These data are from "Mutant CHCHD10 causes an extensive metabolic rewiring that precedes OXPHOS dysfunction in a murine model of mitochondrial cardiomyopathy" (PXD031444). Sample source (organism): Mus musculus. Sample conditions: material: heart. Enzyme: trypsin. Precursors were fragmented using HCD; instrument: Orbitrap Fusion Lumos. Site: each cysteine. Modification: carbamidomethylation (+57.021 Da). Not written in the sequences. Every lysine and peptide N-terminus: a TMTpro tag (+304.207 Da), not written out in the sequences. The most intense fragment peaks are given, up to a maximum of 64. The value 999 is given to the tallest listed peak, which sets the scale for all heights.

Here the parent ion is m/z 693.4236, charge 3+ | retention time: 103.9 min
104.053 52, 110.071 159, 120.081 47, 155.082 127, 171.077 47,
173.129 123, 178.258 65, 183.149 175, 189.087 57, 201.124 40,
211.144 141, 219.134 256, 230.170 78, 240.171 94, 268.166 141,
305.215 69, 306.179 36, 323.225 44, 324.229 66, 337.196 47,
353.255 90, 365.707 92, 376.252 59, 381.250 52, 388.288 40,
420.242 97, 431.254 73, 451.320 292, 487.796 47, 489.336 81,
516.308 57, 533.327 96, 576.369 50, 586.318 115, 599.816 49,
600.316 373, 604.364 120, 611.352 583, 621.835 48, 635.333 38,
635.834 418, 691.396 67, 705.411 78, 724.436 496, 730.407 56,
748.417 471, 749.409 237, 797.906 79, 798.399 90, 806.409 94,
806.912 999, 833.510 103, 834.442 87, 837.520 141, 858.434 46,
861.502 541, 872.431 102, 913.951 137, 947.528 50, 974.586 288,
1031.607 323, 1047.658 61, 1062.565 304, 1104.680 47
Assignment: DIASGLIGPLILCK 99%
Neutral mass: 2077.249 Da
Fragment assignments: internal IGP 268.17; whole tag 305.22; y2²⁺ 306.18; internal PLI 324.23; internal LIGP 381.25; b1 420.24; y1 451.32; b2 533.33; a3 576.37; b3 604.36; y2 611.35; b4 691.40; y3 724.44; b5-H2O 730.41; b5 748.42; a6 833.51; y4 837.52; b6 861.50; b7 974.59; b8 1031.61; y6 1047.66; y7 1104.68